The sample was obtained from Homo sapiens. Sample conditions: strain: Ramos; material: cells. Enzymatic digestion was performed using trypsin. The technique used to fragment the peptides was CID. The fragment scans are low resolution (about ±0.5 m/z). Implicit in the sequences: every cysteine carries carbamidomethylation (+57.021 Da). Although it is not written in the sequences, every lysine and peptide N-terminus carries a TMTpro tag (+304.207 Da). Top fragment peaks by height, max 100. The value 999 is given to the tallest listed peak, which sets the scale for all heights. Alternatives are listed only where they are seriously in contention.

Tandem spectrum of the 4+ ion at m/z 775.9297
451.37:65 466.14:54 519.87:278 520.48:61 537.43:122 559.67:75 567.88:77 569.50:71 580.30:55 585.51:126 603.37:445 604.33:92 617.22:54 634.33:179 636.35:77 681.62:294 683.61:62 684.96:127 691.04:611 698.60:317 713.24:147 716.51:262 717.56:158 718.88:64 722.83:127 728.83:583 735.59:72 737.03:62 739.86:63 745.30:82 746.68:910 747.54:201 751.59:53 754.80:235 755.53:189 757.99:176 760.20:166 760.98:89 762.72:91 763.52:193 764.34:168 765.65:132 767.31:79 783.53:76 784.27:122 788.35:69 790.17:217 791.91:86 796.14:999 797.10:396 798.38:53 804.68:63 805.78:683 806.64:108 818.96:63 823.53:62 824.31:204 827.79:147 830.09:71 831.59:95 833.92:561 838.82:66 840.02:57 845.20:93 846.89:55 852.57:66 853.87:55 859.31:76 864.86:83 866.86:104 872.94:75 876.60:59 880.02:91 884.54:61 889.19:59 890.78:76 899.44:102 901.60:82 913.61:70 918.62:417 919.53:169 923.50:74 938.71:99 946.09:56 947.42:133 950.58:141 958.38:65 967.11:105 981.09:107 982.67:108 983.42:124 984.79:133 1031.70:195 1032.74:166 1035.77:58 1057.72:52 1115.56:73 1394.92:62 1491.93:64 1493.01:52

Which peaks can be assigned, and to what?
796.14 (b16^3+), 746.68 (y13^2+), 805.78 (b9^2+), 691.04 (b13^3+), 728.83 (b14^3+), 833.92 (b17^3+), 603.37 (y5), 918.62 (y8), 519.87 (b4^2+), 716.51 (y6), 1031.70 (y9), 634.33 (b6^2+), 919.53 (y8 isotope), 717.56 (y6 isotope), 947.42 (b20^3+), 982.67 (y17^2+), 967.11 (b12^2+), 831.59 (y7), 604.33 (y5 isotope), 901.60 (y8-17), 1394.92 (y12), 1035.77 (b13^2+)

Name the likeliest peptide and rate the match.
KVSDVEELTPPEHLSDLPPFSR
Estimated probability: 99%

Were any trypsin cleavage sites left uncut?
1, C-terminal to K1.